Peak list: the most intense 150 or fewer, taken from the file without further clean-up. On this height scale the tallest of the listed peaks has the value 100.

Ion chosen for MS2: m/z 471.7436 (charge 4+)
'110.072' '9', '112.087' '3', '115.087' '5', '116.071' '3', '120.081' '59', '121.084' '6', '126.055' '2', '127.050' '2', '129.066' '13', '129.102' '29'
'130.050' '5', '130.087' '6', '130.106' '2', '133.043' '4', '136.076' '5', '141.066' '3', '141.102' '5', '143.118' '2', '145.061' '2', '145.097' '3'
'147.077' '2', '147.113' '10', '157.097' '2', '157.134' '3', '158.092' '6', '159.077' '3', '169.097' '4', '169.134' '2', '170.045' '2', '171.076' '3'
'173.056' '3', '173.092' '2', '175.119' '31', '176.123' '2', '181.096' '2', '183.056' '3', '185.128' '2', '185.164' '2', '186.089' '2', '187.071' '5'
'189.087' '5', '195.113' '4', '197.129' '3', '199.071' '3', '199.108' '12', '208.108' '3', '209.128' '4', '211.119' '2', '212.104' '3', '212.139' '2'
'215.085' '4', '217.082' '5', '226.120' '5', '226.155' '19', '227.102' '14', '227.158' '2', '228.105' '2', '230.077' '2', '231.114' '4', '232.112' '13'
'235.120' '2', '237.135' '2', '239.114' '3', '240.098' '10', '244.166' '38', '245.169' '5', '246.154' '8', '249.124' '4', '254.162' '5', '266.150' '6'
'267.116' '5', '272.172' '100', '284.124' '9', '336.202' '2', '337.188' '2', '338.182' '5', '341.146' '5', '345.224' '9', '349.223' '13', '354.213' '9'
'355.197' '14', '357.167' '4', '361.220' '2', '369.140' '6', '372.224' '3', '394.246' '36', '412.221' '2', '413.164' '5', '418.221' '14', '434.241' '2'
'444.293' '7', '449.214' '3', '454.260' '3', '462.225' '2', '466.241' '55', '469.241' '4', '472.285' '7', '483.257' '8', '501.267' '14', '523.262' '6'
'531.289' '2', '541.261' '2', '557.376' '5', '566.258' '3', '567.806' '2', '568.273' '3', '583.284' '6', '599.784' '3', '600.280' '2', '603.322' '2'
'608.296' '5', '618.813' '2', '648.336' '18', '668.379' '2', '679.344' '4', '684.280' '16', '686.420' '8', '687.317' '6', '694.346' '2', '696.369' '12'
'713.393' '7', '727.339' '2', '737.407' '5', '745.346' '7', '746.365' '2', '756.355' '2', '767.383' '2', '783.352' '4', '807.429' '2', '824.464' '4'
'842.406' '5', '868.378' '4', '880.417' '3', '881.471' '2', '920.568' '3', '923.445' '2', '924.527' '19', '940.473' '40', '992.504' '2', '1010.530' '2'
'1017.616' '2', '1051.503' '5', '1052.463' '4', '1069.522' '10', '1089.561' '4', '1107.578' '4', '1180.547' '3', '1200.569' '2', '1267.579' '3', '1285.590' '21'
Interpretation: KPQDNLKPEGEFEQPK (prob. 0.99)
Modifications: none
Molecular formula: C83H130N22O28
Theoretical neutral mass: 1882.9425 Da
Precursor mass error: +1.5 ppm
Intensity explained: 30%
Cleavages seen: 12 of 15
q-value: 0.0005
Peak assignments:
120.081: Imm-F
121.084: Imm-F isotope
129.102: y1-H2O
130.087: y1-NH3
130.106: y1-H2O isotope
147.113: y1
169.097: b3-NH3^2
209.128: b2-NH3
226.120: b4-H2O^2
226.155: b2
227.158: b2 isotope
244.166: y2
245.169: y2 isotope
284.124: internal PEG
336.202: b3-H2O
337.188: b3-NH3
341.146: internal PQD
354.213: b3
355.197: y3-NH3
372.224: y3
412.221: internal KPEG
413.164: internal PEGE
469.241: b4
483.257: y4-H2O
501.267: y4
566.258: b5-NH3
568.273: internal PQDNL
583.284: b5
618.813: b11^2
648.336: y5
679.344: b6-NH3
696.369: b6
807.429: b7-NH3
824.464: b7
1089.561: b10-H2O
1107.578: b10

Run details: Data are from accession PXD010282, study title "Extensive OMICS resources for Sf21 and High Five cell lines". The study's record names Spodoptera frugiperda and Trichoplusia ni. Sample details: strain: Sf21; material: cells; extract: tryptic peptides, high pH reversed-phase prefractionated; method: MaxQuant Andromeda peak list, HCD FTMS. The protease here was trypsin. Peaks come from MaxQuant's processed lists, in which most multiply charged fragments are given as 1+.